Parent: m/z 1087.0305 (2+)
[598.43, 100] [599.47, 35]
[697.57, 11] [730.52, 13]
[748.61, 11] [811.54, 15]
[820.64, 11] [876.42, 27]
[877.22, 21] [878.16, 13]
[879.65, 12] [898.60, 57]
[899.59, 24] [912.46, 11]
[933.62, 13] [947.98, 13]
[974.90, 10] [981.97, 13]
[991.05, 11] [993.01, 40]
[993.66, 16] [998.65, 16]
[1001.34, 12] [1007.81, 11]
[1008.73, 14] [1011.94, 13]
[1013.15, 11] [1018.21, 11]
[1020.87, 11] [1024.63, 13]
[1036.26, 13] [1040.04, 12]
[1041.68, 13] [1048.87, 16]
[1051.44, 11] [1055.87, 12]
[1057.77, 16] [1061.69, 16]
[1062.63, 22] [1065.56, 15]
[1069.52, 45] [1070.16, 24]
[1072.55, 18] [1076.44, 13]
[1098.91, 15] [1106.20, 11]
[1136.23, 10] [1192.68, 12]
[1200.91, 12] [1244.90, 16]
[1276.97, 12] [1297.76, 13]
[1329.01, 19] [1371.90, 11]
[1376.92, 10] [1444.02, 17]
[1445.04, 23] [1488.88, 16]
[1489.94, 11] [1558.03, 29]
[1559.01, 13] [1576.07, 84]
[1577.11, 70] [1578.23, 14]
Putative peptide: AW(+31.99)VLDIDETSLSNVPYYR
Certainty: 0.80
Lower-ranked matches: none in contention
Neutral mass: 2172.046 Da
Assignments:
[598.43, 100] [y_4] [599.47, 35] [y_4+i]
[697.57, 11] [y_5] [730.52, 13] [b_6]
[748.61, 11] [?] [811.54, 15] [y_6]
[820.64, 11] [?] [876.42, 27] [?]
[877.22, 21] [?] [878.16, 13] [?]
[879.65, 12] [?] [898.60, 57] [y_7]
[899.59, 24] [y_7+i] [912.46, 11] [?]
[933.62, 13] [?] [947.98, 13] [?]
[974.90, 10] [?] [981.97, 13] [?]
[991.05, 11] [?] [993.01, 40] [?]
[993.66, 16] [y_8-H2O] [998.65, 16] [?]
[1001.34, 12] [?] [1007.81, 11] [?]
[1008.73, 14] [?] [1011.94, 13] [y_8]
[1013.15, 11] [?] [1018.21, 11] [?]
[1020.87, 11] [?] [1024.63, 13] [?]
[1036.26, 13] [?] [1040.04, 12] [?]
[1041.68, 13] [?] [1048.87, 16] [?]
[1051.44, 11] [?] [1055.87, 12] [?]
[1057.77, 16] [b_9-H2O] [1061.69, 16] [?]
[1062.63, 22] [?] [1065.56, 15] [?]
[1069.52, 45] [?] [1070.16, 24] [?]
[1072.55, 18] [?] [1076.44, 13] [?]
[1098.91, 15] [y_9] [1106.20, 11] [?]
[1136.23, 10] [?] [1192.68, 12] [?]
[1200.91, 12] [?] [1244.90, 16] [?]
[1276.97, 12] [?] [1297.76, 13] [?]
[1329.01, 19] [y_11] [1371.90, 11] [?]
[1376.92, 10] [?] [1444.02, 17] [y_12]
[1445.04, 23] [?] [1488.88, 16] [?]
[1489.94, 11] [?] [1558.03, 29] [b_14-H2O]
[1559.01, 13] [b_14-H2O+i] [1576.07, 84] [b_14]
[1577.11, 70] [b_14+i] [1578.23, 14] [?]

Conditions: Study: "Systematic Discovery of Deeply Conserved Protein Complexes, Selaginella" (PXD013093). The sample is from Selaginella moellendorffii. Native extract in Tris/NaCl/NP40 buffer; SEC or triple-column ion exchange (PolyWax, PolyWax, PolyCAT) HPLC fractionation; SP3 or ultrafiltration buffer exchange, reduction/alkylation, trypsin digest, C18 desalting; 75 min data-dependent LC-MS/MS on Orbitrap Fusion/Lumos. Enzyme used for proteolysis: trypsin. The experiment used Orbitrap Fusion Lumos as its mass spectrometer. MS2 resolution: low (0.5 m/z tolerance).